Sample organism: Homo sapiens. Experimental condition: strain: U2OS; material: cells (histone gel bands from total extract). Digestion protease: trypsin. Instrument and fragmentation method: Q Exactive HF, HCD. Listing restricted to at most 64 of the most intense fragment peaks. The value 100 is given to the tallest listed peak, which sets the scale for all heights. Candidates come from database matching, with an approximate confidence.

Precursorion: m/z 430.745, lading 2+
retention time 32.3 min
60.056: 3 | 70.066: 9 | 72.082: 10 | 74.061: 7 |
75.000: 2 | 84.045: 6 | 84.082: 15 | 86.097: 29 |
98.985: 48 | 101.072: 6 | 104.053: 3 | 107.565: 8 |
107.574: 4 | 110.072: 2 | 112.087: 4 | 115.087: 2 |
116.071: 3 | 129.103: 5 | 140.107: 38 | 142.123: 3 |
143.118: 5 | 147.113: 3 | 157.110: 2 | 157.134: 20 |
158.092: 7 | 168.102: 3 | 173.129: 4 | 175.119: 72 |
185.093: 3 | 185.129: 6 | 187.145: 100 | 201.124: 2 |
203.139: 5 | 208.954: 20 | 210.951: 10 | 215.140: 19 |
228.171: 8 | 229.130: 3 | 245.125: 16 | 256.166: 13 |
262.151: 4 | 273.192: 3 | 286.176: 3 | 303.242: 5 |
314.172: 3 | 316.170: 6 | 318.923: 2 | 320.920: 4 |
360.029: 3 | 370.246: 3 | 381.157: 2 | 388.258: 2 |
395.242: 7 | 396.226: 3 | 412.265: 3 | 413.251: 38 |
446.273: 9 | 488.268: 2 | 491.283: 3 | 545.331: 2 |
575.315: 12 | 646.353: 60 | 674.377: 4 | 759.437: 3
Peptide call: TLAEK[Propionyl]SR
Probability correct: 90%
PTMs: propionylation on K5
Elemental formula: C36H65N11O13
Calculated mass: 859.4763 Da
Cleavages seen: 6 of 6
Organism: Homo sapiens
Explained peaks:
a(1)	74.06
imm. E-H2O	84.05
imm. L/I	86.10
imm. R-NH3	112.09
y(1)-H2O	157.11
LA-CO internal	157.13
y(1)-NH3	158.09
y(1)	175.12
LA internal	185.13
a(2)	187.15
b(2)	215.14
y(2)-NH3	245.13
y(2)	262.15
b(3)	286.18
EK[Propionyl] internal	314.17
y(3)	446.27
y(4)	575.32
y(5)	646.35
y(6)	759.44